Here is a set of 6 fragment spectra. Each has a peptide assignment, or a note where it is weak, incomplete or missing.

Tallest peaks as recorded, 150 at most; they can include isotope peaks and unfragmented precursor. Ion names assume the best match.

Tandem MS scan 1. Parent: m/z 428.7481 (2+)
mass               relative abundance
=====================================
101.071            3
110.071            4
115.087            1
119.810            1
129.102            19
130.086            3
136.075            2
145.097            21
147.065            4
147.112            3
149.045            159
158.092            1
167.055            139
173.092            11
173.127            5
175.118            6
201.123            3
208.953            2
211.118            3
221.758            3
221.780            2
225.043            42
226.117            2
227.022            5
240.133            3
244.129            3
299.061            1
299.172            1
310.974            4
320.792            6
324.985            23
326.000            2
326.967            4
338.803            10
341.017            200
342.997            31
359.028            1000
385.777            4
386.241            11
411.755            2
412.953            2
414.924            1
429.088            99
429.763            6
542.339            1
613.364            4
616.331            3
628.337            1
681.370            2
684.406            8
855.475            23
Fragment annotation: 147.112 y1; 386.241 y4; 542.339 y5; 613.364 y6; 684.406 y7; 173.092 b2; 244.129 b3; 129.102 y1-H2O; 130.086 y1-NH3; 201.123 y2-NH3; 226.117 b3-H2O; 145.097 a2
Match: TAAAK(fo)PAAK (unlikely, 30%)

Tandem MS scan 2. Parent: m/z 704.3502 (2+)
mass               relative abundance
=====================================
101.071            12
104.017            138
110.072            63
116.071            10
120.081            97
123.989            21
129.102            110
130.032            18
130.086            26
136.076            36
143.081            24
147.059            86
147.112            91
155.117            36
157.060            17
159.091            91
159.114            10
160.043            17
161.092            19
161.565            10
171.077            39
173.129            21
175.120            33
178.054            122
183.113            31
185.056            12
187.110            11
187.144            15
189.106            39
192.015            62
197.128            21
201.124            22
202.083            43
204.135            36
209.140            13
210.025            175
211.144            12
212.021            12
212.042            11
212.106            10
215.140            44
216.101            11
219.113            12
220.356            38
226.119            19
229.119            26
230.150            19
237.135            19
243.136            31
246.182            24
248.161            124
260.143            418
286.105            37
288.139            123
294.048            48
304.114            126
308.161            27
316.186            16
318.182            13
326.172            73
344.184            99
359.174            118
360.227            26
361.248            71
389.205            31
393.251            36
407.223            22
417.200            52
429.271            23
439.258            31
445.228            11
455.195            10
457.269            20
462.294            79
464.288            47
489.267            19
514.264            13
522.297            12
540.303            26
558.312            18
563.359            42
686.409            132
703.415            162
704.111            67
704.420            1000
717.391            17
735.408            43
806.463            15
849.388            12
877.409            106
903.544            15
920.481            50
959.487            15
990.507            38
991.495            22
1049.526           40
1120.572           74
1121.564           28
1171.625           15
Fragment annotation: 147.112 y1; 204.135 y2; 360.227 y4; 489.267 y5; 717.391 y7; 877.409 y8; 990.507 y9; 304.114 b3; 417.200 b4; 129.102 y1-H2O; 130.086 y1-NH3; 187.110 y2-NH3; 171.077 b2-H2O; 286.105 b3-H2O; 161.092 a2; 389.205 a4
Match: STDLIC(cam)VEEGVGK with an M+1 precursor (probable, 90%)
Mods: carbamidomethylation on C6 | Matched intensity: 14% | Backbone bonds with an ion: 8 of 12 | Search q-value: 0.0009

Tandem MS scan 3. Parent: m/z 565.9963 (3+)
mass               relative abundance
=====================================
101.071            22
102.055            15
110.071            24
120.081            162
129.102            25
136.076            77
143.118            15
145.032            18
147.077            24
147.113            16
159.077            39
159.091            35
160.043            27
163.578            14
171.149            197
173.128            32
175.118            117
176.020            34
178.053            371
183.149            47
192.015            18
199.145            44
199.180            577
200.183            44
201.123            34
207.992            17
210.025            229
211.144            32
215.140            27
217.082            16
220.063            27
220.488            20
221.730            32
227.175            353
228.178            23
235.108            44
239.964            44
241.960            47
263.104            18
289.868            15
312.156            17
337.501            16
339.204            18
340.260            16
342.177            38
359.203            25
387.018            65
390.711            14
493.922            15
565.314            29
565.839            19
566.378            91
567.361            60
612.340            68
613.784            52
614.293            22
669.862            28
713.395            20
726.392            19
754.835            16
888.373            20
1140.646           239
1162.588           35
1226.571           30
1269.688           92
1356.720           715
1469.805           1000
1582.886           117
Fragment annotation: no assignments
Match: unknown

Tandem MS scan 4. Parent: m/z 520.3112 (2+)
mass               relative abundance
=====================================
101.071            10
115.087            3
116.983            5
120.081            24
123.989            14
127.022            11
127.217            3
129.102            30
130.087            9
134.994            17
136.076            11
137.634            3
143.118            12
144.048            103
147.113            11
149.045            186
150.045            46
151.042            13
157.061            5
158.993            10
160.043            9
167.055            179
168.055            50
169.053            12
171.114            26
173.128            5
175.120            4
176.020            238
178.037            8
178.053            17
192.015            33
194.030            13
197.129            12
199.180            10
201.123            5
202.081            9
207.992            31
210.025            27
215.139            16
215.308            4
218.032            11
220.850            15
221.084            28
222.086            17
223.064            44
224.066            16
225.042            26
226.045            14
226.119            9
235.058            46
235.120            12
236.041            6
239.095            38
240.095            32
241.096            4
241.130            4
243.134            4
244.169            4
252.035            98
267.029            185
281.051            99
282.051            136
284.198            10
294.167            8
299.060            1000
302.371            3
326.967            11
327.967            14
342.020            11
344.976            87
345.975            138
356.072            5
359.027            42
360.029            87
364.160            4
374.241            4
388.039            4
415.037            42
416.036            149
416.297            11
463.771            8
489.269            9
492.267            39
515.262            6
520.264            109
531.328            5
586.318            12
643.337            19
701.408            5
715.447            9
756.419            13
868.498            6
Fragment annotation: 147.113 y1; 374.241 y4; 489.269 y5; 586.318 y6; 643.337 y7; 756.419 y8; 171.114 b2; 284.198 b3; 129.102 y1-H2O; 130.087 y1-NH3; 143.118 a2
Match: VAIIGPN(deam)GIGK (possible, 60%)

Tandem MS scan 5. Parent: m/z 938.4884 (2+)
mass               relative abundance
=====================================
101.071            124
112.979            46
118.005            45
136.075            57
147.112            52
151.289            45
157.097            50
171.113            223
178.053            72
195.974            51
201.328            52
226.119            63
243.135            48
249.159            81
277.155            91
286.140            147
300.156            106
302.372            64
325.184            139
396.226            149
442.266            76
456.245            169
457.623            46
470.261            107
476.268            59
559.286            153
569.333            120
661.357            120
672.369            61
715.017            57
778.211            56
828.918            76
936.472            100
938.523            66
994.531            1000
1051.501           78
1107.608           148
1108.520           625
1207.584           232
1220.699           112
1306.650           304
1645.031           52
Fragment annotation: 147.112 y1; 476.268 y4; 661.357 y6; 936.472 y8; 1051.501 y9; 1108.520 y10; 1207.584 y11; 1306.650 y12; 171.113 b2; 470.261 b5; 569.333 b6; 442.266 a5; 286.140 internal-EGV; 300.156 internal-IEG; 101.071 imm Q
Match: VAIEGVVVGDFQNASELK with an M+1 precursor (probable, 90%)
Mods: none | Matched intensity: 45% | Backbone bonds with an ion: 10 of 17 | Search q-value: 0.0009

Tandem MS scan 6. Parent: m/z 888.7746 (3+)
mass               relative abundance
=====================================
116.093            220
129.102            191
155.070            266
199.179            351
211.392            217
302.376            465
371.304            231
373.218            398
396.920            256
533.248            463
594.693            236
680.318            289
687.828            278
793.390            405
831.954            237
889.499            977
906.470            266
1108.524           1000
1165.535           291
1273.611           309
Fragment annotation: 373.218 y3; 533.248 y4; 680.318 y5; 793.390 y6; 906.470 y7; 1108.524 y9
Match: M(ox)PEEINRILTDQVSDILFC(cam)PTR with an M+1 precursor (possible, 45%); else M(ox)PEEIN(deam)RILTDQVSDILFC(cam)PTR (unlikely, 35%); else M(ox)PEEINRILTDQ(deam)VSDILFC(cam)PTR (unlikely, 10%)
Either deamidation, or the instrument picked a heavier isotope.

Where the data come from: Proteins were digested with trypsin. Instrument for these spectra: Orbitrap Fusion. Processing: isotope clusters collapsed and converted to charge 1; other peaks left as measured.